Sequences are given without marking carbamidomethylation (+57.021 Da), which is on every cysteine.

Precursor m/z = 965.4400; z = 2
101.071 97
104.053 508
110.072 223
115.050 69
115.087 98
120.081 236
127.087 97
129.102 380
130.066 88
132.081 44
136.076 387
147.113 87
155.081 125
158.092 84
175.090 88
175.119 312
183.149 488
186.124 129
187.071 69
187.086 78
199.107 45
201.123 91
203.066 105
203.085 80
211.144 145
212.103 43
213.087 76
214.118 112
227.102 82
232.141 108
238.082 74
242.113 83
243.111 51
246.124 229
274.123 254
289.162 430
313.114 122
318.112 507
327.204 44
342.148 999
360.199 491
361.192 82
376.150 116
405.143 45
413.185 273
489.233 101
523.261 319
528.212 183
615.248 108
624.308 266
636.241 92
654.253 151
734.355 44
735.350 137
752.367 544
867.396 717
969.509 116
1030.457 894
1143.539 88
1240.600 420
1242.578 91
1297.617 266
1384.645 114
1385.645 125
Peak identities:
ion	m/z
b3-H2O	342.148
y9	1030.457
y8	867.396
y7	752.367
Imm-M	104.053
int MAD	318.112
y4	360.199
int PI-CO	183.149
y3	289.162
y11	1240.600
Imm-Y	136.076
y5	523.261
y1	175.119
b4-H2O	413.185
y6	624.308
y12	1297.617
b5-H2O	528.212
int PI	211.144
y13 isotope	1385.645
int GP	155.081
y13	1384.645
y2	232.141
b6-H2O	615.248
int DS	203.066
int PIYD	489.233
Imm-Q	101.071
int GP-CO	127.087
a2	201.123
y10	1143.539
int MA-CO	175.090
y1-NH3	158.092
int SGP	242.113
int MA	203.085
int GG	115.050
int AD	187.071
int MADS	405.143
y7-H2O	734.355
Best match: Q[Deamidated]VMADSGPIYDQTYAGGR 95%
Modified residues: deamidation on Q1
Calculated monoisotopic mass: 1928.8574 Da
Error: +4.1 ppm
Share of listed intensity explained: 75%
Bonds covered: 13 of 17
Protein: Thrombospondin-2 (THBS2, P35442)
Location: 1132-1149
Residues the ladder does not order: Q1-D5

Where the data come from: Sample origin: Homo sapiens. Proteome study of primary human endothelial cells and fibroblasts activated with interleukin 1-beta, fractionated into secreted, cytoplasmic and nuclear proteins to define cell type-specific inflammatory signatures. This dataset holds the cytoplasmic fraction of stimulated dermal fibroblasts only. Proteolysis was carried out with trypsin. MS/MS fragmentation: HCD.